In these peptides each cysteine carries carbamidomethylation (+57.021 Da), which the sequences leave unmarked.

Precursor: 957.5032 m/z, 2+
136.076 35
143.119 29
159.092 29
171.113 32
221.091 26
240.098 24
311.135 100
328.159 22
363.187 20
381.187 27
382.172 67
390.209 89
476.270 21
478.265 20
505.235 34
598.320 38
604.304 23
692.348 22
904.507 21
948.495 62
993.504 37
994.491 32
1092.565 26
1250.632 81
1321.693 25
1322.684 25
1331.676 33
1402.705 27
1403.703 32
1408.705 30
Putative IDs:
1. QQAALANAQNLVTDISEK (good, 90%)
Modified residues: none | Precursor mass error: +3.4 ppm | Backbone bonds with an ion: 7 of 17 | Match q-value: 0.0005 | Precursor neutral mass: 1912.992 Da | Residues the ladder does not order: Q1-A3, A4-L5, N7-N10, L11-V12, T13-D14, S16-K18
Assignments:
240.098  b2-NH3
311.135  b3-NH3
328.159  b3
363.187  y3
381.187  b4-H2O
382.172  b4-NH3
476.270  y4
692.348  y6
904.507  y8
948.495  precursor-H2O 2+
1331.676  y12
1402.705  y13
1403.703  y13 13C

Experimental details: The sample was prepared from Caenorhabditis elegans. Sample details: material: whole animals, neuronal proteins labelled by TurboID; genotype: pan-neuronal pkc-1(A160E) gain of function; pan-neuronal TurboID; time: young adult; extract: streptavidin-enriched proteins, total peptides. Protease for the digest: trypsin. Instrument: Q Exactive HF; fragmentation: HCD.